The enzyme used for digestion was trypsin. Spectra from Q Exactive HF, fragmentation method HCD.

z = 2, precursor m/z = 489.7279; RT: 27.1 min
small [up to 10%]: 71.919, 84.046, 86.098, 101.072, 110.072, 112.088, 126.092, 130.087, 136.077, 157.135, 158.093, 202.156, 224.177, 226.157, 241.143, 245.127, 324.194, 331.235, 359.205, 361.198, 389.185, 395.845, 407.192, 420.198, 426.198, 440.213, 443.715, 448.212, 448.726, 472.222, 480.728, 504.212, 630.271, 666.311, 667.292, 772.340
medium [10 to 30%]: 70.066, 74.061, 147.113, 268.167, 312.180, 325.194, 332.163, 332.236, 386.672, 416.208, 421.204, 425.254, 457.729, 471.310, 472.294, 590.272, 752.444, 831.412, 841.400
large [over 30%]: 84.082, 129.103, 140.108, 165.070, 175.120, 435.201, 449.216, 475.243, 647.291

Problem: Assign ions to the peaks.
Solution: y1 = 175.120 | y2 = 312.180 | y3 = 475.243 | y4 = 590.272 | y5 = 647.291 | y6 = 831.412 | y6^2 = 416.208 | b2 = 332.163 | b3 = 389.185 | b4 = 504.212 | y1-17 = 158.093 | y5-17 = 630.271 | b2-64 = 268.167 | b4-64 = 440.213 | prec-64^2 = 457.729 | prec-18^2 = 480.728 | Imm-H = 110.072 | Imm-R-17 = 112.088 | Imm-Y = 136.077

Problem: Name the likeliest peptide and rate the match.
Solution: M[Oxidation]K[Propionyl]GDYHR
Chance of being right: 90%

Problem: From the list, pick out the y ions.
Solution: y1, y2, y3, y4, y5 and y6.

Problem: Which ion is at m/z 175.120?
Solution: The signal at m/z 175.120 corresponds to y1, namely the last residue (R), charge 1+.

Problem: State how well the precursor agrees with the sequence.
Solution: Calculated m/z: 489.7267; error: +2.4 ppm.